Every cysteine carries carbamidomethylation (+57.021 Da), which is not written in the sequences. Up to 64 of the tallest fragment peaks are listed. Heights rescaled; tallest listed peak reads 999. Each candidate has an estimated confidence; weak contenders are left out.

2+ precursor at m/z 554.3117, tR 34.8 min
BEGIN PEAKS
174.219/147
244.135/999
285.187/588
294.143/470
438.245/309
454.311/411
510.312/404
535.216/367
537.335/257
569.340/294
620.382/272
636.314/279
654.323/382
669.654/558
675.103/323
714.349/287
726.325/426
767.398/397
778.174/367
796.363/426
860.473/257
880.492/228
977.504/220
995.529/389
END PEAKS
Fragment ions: {"y4": 438.245, "y6 +DT": 654.323, "y7 +L": 767.398, "y8 +I": 880.492, "b4": 454.311, "b5 +D": 569.340, "y6-H2O": 636.314, "y9-NH3": 977.504}
Proposed peptides: {"INILDTPGHK": "99%"}
Modifications: none; Monoisotopic mass: 1106.6084 Da; Explained intensity: 28%; Bond coverage: 5 of 9; Source protein: Peptide chain release factor 3 (prfC, A0A1M6S857); Organism: Flavobacterium johnsoniae; Measured neutral mass: 1106.609 Da

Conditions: The sample analysed here came from Flavobacterium johnsoniae. Experimental condition: medium: CYE medium. Protein digestion was performed with trypsin. Run on timsTOF Pro.